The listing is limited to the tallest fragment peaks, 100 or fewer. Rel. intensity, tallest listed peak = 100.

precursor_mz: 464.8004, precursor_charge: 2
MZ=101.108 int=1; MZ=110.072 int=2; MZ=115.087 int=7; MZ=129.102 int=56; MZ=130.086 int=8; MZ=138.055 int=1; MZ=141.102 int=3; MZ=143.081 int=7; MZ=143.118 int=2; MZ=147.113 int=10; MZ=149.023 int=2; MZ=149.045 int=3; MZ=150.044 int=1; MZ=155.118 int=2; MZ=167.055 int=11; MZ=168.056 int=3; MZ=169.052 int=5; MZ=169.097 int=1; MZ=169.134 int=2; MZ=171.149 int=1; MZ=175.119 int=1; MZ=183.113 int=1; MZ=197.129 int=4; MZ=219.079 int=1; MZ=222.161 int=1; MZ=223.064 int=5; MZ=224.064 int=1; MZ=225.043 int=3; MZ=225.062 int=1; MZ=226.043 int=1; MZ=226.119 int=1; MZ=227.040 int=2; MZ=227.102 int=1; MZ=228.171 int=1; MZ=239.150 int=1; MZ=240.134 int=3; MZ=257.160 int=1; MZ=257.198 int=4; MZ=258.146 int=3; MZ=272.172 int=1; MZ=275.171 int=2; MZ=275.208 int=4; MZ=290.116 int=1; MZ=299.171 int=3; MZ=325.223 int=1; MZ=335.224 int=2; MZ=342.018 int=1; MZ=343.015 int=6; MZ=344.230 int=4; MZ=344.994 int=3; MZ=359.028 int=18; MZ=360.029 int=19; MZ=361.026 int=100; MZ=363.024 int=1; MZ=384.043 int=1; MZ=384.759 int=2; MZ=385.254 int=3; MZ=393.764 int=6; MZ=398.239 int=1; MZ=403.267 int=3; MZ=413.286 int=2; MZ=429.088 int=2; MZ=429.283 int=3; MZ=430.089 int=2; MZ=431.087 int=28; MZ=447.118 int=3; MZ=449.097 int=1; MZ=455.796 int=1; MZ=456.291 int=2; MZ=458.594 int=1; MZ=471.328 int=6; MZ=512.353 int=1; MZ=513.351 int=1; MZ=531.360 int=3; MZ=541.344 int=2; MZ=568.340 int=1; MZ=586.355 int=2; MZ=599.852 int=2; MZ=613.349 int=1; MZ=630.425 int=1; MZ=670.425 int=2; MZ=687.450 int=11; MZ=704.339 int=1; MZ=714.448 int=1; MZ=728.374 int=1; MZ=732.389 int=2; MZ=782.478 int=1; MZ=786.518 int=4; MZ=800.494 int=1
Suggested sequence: AAVGVKKQK
Conf.: very high, 99%
Modified residues: none; Calculated monoisotopic mass: 927.5866 Da; Intensity explained: 33%; Cleavages seen: 8 of 8; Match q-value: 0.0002; Protein match: Large ribosomal subunit protein uL4 (RPL4, P36578); Precursor neutral mass: 927.586 Da
Ions assigned:
imm K 101.108
a2+ 115.087
y1-H2O+ 129.102
y1-NH3+ 130.086
b2+ 143.081
y1+ 147.113
y2-H2O+ 257.160
y2-NH3+ 258.146
y2+ 275.171
b4+ 299.171
y6++ 344.230
y7-NH3++ 385.254
y7++ 393.764
b5+ 398.239
y3+ 403.267
y8++ 429.283
p-H2O++ 455.796
p-NH3++ 456.291
y4-H2O+ 513.351
y4+ 531.360
y5+ 630.425
y6-NH3+ 670.425
y6+ 687.450
y7+ 786.518

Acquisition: The biological source of the sample is Homo sapiens. The digesting enzyme was trypsin. Setup: Orbitrap Exploris 240, HCD.